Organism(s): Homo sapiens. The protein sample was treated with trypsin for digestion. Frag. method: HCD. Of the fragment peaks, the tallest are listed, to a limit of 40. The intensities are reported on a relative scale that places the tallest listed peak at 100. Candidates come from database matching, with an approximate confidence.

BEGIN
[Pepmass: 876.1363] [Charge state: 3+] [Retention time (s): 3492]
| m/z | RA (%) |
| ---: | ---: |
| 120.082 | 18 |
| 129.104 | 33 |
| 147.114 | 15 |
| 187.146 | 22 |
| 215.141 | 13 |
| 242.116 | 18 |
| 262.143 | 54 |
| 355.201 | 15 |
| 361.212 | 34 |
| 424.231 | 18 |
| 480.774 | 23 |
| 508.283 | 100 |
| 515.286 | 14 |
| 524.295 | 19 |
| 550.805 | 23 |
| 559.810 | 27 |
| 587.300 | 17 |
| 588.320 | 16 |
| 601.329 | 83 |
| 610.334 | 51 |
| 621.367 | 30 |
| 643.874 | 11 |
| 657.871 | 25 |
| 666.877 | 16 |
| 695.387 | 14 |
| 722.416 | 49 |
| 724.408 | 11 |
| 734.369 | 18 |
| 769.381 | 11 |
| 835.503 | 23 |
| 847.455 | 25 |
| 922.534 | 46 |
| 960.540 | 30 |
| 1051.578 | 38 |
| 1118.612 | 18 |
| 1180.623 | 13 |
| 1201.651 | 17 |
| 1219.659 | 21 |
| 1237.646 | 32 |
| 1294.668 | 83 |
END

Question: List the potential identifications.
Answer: KYGTHFLLSATLGGEESLTIFVDK
Match confidence: high, 99%

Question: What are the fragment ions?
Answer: 120.082: Imm-F | 129.104: y1-18 | 147.114: y1 | 187.146: internal TL-28 | 215.141: internal TL | 262.143: y2 | 361.212: y3 | 424.231: b7^2 | 480.774: b8^2 | 508.283: y4 | 515.286: b9-18^2 | 524.295: b9^2 | 550.805: b10-18^2 | 559.810: b10^2 | 587.300: b5 | 601.329: b11-18^2 | 610.334: b11^2 | 621.367: y5 | 657.871: b12-18^2 | 666.877: b12^2 | 695.387: b13^2 | 722.416: y6 | 734.369: b6 | 835.503: y7 | 847.455: b7 | 922.534: y8 | 960.540: b8 | 1051.578: y9 | 1118.612: b10 | 1180.623: y10 | 1201.651: b11-18 | 1219.659: b11 | 1237.646: y11 | 1294.668: y12

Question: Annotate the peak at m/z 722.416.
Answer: It is y6 at m/z 722.416: the last 6 residues (TIFVDK), charge 1+.

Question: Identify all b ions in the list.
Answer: b5, b6, b7, b8, b9, b10, b11, b12 and b13.

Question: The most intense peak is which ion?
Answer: The peak at m/z 508.283 is y4: the last 4 residues (FVDK), charge 1+.